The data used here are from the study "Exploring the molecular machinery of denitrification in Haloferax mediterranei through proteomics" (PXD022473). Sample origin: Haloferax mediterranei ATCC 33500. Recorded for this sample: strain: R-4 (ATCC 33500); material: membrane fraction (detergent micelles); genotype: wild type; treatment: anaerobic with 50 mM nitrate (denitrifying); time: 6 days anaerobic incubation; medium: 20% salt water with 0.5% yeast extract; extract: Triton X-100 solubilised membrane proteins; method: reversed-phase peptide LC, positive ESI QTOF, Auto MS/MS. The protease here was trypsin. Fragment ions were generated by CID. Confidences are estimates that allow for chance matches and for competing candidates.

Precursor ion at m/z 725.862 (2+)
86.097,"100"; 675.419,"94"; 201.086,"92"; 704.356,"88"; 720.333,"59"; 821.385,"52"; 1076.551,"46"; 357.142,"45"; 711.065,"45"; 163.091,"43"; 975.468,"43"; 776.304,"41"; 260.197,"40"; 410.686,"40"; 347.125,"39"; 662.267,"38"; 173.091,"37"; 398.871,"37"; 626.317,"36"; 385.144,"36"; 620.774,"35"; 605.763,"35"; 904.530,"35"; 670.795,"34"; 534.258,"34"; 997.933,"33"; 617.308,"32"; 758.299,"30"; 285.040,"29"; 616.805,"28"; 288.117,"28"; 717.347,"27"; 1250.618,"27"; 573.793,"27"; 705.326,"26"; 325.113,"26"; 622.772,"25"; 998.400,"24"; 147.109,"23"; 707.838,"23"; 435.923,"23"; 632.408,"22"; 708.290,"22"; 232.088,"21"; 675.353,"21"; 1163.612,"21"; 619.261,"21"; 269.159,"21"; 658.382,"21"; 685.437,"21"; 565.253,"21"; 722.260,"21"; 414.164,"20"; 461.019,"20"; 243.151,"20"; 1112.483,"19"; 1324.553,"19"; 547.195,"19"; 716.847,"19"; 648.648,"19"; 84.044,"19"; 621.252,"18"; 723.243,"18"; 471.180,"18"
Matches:
#1 AESSGDTQPK(carb)FLK - uncertain
Observed mass: 1449.709 Da
Fragment annotation:
y2: 260.20
y5: 675.42
y7: 904.53
y10: 1163.61
y11: 1250.62
b2: 201.09
b3: 288.12
b6: 547.20
b8: 776.30
y5-NH3: 658.38
y10-NH3 2+: 573.79
y11-H2O 2+: 616.81
y11-NH3 2+: 617.31
b4-H2O: 357.14
b5-H2O: 414.16
b8-H2O: 758.30
a2: 173.09
prec-H2O 2+: 716.85
prec-NH3 2+: 717.35
immonium E-H2O: 84.04
immonium L/I: 86.10